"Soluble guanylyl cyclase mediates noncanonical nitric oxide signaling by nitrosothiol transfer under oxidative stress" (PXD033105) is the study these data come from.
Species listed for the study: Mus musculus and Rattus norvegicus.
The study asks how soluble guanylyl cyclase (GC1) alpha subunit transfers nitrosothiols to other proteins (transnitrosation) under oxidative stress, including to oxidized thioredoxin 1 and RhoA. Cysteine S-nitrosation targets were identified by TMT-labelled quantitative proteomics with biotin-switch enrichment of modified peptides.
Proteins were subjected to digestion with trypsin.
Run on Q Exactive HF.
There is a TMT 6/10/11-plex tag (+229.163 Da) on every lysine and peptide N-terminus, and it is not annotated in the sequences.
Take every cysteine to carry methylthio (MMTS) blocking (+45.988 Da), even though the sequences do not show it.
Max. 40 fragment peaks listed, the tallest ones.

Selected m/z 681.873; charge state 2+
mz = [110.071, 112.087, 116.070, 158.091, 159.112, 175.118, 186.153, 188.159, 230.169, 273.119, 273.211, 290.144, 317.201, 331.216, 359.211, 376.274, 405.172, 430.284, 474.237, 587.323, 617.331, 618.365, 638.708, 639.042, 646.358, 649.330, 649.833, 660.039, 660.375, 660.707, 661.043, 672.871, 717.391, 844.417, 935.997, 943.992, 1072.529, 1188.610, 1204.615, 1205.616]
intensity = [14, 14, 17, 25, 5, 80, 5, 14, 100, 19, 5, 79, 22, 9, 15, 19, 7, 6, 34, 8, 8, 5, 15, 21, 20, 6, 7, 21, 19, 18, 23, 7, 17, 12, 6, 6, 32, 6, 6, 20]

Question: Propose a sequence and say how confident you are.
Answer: {"SLSEASVAVDR": "very strong"}

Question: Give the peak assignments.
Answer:
* 112.087 = imm. R-NH3
* 158.091 = y(1)-NH3
* 175.118 = y(1)
* 230.169 = whole tag
* 273.119 = y(2)-NH3
* 290.144 = y(2)
* 317.201 = b(1)
* 430.284 = b(2)
* 618.365 = a(4)
* 646.358 = b(4)
* 672.871 = precursor-H2O++
* 717.391 = b(5)

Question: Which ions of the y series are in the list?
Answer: y1 and y2.

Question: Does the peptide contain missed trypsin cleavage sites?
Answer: It has none.